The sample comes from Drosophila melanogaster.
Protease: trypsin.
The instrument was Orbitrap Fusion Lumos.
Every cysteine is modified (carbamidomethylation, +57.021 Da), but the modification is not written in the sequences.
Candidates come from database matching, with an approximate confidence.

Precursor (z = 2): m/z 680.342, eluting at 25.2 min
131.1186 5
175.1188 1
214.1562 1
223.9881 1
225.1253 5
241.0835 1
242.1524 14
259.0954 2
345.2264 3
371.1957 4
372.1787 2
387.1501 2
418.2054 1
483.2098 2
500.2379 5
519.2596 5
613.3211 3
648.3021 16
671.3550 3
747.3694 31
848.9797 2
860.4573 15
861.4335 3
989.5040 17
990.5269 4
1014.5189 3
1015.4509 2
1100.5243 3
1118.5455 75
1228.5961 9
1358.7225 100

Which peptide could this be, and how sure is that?
1. LQEEIVETNER	confident, 99%

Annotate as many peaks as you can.
y1 at 175.1188, a2 at 214.1562, b2-NH3 at 225.1253, internal EE-H2O at 241.0835, b2 at 242.1524, internal EE at 259.0954, b3 at 371.1957, internal EEI at 372.1787, y3 at 418.2054, b4-NH3 at 483.2098, b4 at 500.2379, y4 at 519.2596, b5 at 613.3211, y5 at 648.3021, precursor-H2O^2 at 671.3550, y6 at 747.3694, y7 at 860.4573, y8 at 989.5040, y9-H2O at 1100.5243, y9 at 1118.5455, y10-H2O at 1228.5961

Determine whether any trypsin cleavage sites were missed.
Missed sites: 0.

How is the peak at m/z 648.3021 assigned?
m/z 648.3021: y5, the last 5 residues (ETNER), charge 1+.

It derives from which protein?
LOBE (PRAS40, Q7JXA2), residues 211 to 221.

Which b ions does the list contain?
b2, b3, b4 and b5.